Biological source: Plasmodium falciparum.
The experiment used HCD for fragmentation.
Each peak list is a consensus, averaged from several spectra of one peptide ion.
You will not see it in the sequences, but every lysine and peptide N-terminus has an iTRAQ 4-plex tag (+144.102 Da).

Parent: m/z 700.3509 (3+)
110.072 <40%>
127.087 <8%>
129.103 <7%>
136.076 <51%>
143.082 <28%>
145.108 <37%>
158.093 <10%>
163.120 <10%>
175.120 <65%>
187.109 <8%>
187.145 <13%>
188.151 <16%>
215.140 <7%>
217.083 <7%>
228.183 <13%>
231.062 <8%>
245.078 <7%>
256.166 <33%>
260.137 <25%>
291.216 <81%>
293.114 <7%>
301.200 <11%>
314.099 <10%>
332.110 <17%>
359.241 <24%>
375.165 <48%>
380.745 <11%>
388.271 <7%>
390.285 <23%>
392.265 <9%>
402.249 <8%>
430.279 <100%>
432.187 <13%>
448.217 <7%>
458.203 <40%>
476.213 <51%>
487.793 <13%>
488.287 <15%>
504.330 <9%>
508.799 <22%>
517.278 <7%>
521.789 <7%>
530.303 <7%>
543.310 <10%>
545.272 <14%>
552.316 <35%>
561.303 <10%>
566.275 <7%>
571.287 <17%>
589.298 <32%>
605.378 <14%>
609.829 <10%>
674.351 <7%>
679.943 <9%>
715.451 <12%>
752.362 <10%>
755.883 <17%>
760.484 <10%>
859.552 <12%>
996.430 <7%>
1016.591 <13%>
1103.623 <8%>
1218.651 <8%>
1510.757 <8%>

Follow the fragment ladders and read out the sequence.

The precursor ion at m/z 700.3509 carries charge 3+, so its neutral mass is 2098.031 Da.

Reading from the C-terminal end, the y series starts at water plus a proton (19.018):
y1 175.120: +156.102 = R
y3 359.241: +184.121 = perhaps A + L/I (order unknown)
y4 488.287: +129.046 = E
y5 760.484: +272.197 = K(+144.10)
y6 859.552: +99.068 = V
y8 1103.623: +244.071 = perhaps D + E, or M(+15.99) + P (order unknown)
y9 1218.651: +115.028 = D
y11 1510.757: +292.106 = perhaps E + Y (order unknown)
Delta (MH+ - last y): 588.28 = a stretch of undetermined residues

b series from the N-terminal end, starting value H+ (1.007):
b1 260.137: +259.130 = D with the terminal +144.10
b2 375.165: +115.028 = D
b3 476.213: +101.048 = T
b4 589.298: +113.085 = L/I
b5 752.362: +163.064 = Y
b7 996.430: +244.068 = perhaps D + E (order unknown)

From b 752.362, y 1218.651 and the neutral mass: 129.03 = E

So far the sequence reads DDTLYED[gap 244.071]VKE[gap 184.121]R, with masses in place of the unread parts. Leu and Ile weigh the same, so both are written L.

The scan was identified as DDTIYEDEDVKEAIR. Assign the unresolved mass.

Gap 244.071 -> ED (244.070)
Gap 184.121 -> AI (184.121)
Whole peptide: calculated 2098.031 Da, measured 2098.031.

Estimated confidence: 99%
Explained peaks:
y1: 175.120
y3: 359.241
y4: 488.287
y5: 760.484
y5++: 380.745
y6: 859.552
y6++: 430.279
y7++: 487.793
y8: 1103.623
y8++: 552.316
y9: 1218.651
y9++: 609.829
y10++: 674.351
y11: 1510.757
y11++: 755.883
b1: 260.137
b2: 375.165
b3: 476.213
b4: 589.298
b5: 752.362
b7: 996.430
y1-NH3: 158.093
y8-H2O++: 543.310
b3-H2O: 458.203
b4-H2O: 571.287
a3: 448.217
a4: 561.303
internal-TI-CO: 187.145
internal-TI: 215.140
internal-DT: 217.083
internal-ED: 245.078
internal-YE: 293.114
internal-KE: 402.249
imm(Y): 136.076
cleaved tag: 145.108